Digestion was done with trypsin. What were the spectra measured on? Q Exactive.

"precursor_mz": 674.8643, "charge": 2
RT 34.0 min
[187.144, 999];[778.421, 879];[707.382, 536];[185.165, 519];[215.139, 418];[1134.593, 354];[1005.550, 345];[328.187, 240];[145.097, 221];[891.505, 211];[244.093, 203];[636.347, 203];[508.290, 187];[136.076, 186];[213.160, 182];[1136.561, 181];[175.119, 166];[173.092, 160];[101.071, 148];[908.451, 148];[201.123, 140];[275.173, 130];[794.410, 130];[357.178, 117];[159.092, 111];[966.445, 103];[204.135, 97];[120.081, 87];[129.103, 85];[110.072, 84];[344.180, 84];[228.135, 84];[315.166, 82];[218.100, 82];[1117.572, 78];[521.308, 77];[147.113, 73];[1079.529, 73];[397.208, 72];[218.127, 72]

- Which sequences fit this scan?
  TLENLAAQGYIR (prob. 0.99)

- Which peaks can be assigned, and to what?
  175.12 y1+, 508.29 y4+, 636.35 y5+, 707.38 y6+, 778.42 y7+, 891.51 y8+, 1005.55 y9+, 1134.59 y10+, 215.14 b2+, 344.18 b3+, 1117.57 y10-NH3+, 187.14 a2+, 228.14 internal NL, 244.09 internal EN, 357.18 internal LEN, 101.07 imm(Q), 136.08 imm(Y)

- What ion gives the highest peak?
  m/z 187.144, ion a2+, the first 2 residues (TL), charge 1+, minus CO.

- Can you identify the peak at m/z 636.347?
  Ion: y5+. m/z: 636.347. Corresponds to the last 5 residues (QGYIR), charge 1+.

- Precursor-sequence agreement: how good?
  That is an error of -0.5 ppm, since the calculated m/z is 674.8646.